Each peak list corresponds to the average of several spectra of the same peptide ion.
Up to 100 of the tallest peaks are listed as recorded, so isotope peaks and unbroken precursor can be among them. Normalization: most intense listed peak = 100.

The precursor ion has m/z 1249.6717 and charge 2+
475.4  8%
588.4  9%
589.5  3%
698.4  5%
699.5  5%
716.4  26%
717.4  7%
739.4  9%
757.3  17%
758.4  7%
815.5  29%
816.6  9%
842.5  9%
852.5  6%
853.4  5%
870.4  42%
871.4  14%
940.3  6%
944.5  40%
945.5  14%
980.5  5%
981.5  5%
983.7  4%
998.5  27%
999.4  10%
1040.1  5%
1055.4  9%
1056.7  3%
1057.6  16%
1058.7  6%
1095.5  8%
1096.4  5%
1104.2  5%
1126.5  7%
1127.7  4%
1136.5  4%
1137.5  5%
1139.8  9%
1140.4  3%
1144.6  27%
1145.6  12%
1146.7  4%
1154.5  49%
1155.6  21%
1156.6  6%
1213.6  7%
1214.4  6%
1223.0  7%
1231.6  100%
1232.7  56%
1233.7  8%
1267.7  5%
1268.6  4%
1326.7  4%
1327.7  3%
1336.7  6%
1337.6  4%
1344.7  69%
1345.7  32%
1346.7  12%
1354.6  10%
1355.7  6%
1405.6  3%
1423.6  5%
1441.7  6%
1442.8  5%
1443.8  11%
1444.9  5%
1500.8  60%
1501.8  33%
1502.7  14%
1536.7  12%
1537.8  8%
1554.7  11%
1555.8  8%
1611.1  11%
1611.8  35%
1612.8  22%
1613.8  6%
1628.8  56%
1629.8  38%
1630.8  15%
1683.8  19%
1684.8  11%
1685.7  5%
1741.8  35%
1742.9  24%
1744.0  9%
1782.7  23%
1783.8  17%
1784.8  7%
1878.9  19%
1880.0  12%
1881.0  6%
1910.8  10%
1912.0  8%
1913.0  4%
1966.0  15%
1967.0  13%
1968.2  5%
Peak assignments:
- y5+, 588.4
- y6+ +Q, 716.4
- y7+ +V, 815.5
- y8+ +E, 944.5
- y9+ +I, 1057.6
- y10+ +S, 1144.6
- y11+ +S, 1231.6
- y12+ +I, 1344.7
- y13+ +V, 1443.8
- y14+ +G, 1500.8
- y15+ +Q, 1628.8
- y16+ +I, 1741.8
- y17+ +H, 1878.9
- y18+ +S, 1966.0
- y18++, 983.7
- y19++ +L, 1040.1
- y21++ +AQ, 1139.8
- b7+, 757.3
- b8+ +I, 870.4
- b9+ +Q, 998.5
- b10+ +G, 1055.4
- b11+ +V, 1154.5
- b12+ +I, 1267.7
- b13+ +S, 1354.6
- b14+ +S, 1441.7
- b15+ +I, 1554.7
- b16+ +E, 1683.8
- b18+ +VQ, 1910.8
- y6-H2O+, 698.4
- y11-H2O+, 1213.6
- y15-NH3+, 1611.8
- b7-H2O+, 739.4
- b8-H2O+, 852.5
- b9-H2O+, 980.5
- b9-NH3+, 981.5
- b11-H2O+, 1136.5
- b11-NH3+, 1137.5
- b13-H2O+, 1336.7
- b14-H2O+, 1423.6
- b15-H2O+, 1536.7
- b16++ or a8+, 842.5
- y5+ 13C, 589.5
- y6+ 13C, 717.4
- b7+ 13C, 758.4
- y7+ 13C, 816.6
- b8+ 13C, 871.4
- y8+ 13C, 945.5
- b9+ 13C, 999.4
- y9+ 13C, 1058.7
- y10+ 13C, 1145.6
- b11+ 13C, 1155.6
- y11-H2O+ 13C, 1214.4
- y11+ 13C, 1232.7
- b12+ 13C, 1268.6
- y12+ 13C, 1345.7
- b13+ 13C, 1355.7
- b14+ 13C, 1442.8
- y13+ 13C, 1444.9
- y14+ 13C, 1501.8
- b15+ 13C, 1555.8
- y15-NH3+ 13C, 1612.8
- y15+ 13C, 1629.8
- b16+ 13C, 1684.8
- y16+ 13C, 1742.9
- y17+ 13C, 1880.0
- b18+ 13C, 1912.0
- y18+ 13C, 1967.0
Top candidate: YGAQLSHIQGVISSIEVQLSNVR
Probability: 0.99
PTMs: none
Monoisotopic mass: 2497.3289 Da
Bonds covered: 16 of 22
Protein: Keratin, type I cytoskeletal 19 (Krt19, Q63279)
Protein positions: 334-356
Protein's organism: Rattus norvegicus
Order not shown by the fragments: Y1-G2, A3-Q4, L19-R23

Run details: Sample origin: Rattus norvegicus. Which fragmentation method? CID. MS2 resolution: low (0.5 m/z tolerance).